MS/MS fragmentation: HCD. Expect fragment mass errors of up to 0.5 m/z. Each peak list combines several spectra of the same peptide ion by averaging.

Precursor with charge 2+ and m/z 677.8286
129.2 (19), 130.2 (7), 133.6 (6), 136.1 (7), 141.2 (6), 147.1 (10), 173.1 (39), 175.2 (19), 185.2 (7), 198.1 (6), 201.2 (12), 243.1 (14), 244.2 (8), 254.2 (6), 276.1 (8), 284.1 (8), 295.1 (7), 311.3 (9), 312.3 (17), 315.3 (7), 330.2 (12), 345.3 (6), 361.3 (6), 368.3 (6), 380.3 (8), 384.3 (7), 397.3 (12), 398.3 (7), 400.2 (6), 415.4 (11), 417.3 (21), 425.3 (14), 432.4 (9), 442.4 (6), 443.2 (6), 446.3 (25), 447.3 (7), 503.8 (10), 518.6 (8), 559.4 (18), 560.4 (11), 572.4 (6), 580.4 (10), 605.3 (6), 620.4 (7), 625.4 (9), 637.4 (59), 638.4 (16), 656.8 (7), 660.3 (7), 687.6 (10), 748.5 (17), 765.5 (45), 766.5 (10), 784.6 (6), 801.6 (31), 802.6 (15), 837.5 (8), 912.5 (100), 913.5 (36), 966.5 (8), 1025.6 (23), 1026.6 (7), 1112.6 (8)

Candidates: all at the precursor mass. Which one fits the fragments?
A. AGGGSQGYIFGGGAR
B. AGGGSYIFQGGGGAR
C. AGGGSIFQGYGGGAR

Option C.

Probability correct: 0.99
Ions assigned:
b(2)	129.2
imm Y	136.1
y(1)	175.2
b(4)	243.1
b(5)-H2O	312.3
b(5)	330.2
y(5)-NH3	400.2
a(6)	415.4
y(5)	417.3
b(6)-H2O	425.3
b(6)	443.2
b(7)-H2O	572.4
y(6)	580.4
y(7)-NH3	620.4
y(7)	637.4
y(7) isotope	638.4
y(8)-NH3	748.5
y(8)	765.5
y(8) isotope	766.5
y(9)	912.5
y(9) isotope	913.5
y(10)	1025.6
y(10) isotope	1026.6
y(11)	1112.6